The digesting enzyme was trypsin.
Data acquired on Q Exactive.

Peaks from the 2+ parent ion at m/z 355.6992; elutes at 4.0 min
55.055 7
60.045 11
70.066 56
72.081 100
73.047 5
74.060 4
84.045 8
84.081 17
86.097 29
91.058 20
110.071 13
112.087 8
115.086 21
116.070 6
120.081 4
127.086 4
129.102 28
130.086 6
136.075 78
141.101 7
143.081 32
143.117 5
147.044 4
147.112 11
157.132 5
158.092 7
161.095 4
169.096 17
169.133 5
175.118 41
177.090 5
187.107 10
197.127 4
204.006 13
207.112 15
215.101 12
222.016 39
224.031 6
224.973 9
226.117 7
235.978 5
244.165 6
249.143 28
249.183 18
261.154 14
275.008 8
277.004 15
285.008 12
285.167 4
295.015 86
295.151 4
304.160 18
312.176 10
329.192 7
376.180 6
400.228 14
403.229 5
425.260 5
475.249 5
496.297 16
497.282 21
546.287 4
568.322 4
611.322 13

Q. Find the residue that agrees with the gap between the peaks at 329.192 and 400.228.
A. The spacing comes out at 71.036. That corresponds to alanine (A), residue mass 71.037.

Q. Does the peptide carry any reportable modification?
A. None to report.

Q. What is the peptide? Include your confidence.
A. AAAPAGPR (0.95)

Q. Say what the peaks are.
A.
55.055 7 unknown
60.045 11 unknown
70.066 56 immonium P
72.081 100 unknown
73.047 5 unknown
74.060 4 unknown
84.045 8 unknown
84.081 17 unknown
86.097 29 unknown
91.058 20 unknown
110.071 13 unknown
112.087 8 immonium R-NH3
115.086 21 a2
116.070 6 unknown
120.081 4 unknown
127.086 4 unknown
129.102 28 unknown
130.086 6 unknown
136.075 78 unknown
141.101 7 unknown
143.081 32 b2
143.117 5 unknown
147.044 4 unknown
147.112 11 unknown
157.132 5 unknown
158.092 7 y1-NH3
161.095 4 unknown
169.096 17 unknown
169.133 5 unknown
175.118 41 y1
177.090 5 unknown
187.107 10 unknown
197.127 4 unknown
204.006 13 unknown
207.112 15 unknown
215.101 12 unknown
222.016 39 unknown
224.031 6 unknown
224.973 9 unknown
226.117 7 internal PAG
235.978 5 unknown
244.165 6 unknown
249.143 28 y5 2+
249.183 18 unknown
261.154 14 unknown
275.008 8 unknown
277.004 15 unknown
285.008 12 unknown
285.167 4 unknown
295.015 86 unknown
295.151 4 unknown
304.160 18 unknown
312.176 10 unknown
329.192 7 y3
376.180 6 unknown
400.228 14 y4
403.229 5 unknown
425.260 5 unknown
475.249 5 unknown
496.297 16 unknown
497.282 21 y5
546.287 4 unknown
568.322 4 y6
611.322 13 unknown

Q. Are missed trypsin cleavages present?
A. None were missed.

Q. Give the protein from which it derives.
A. BNR repeat protein (NITMOv2_0429, A0A0K2G7F3), residues 345 to 352.

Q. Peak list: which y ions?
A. y1, y3, y4, y5 and y6.

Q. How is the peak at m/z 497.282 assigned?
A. For m/z 497.282, the assignment is y5: the last 5 residues (PAGPR), charge 1+.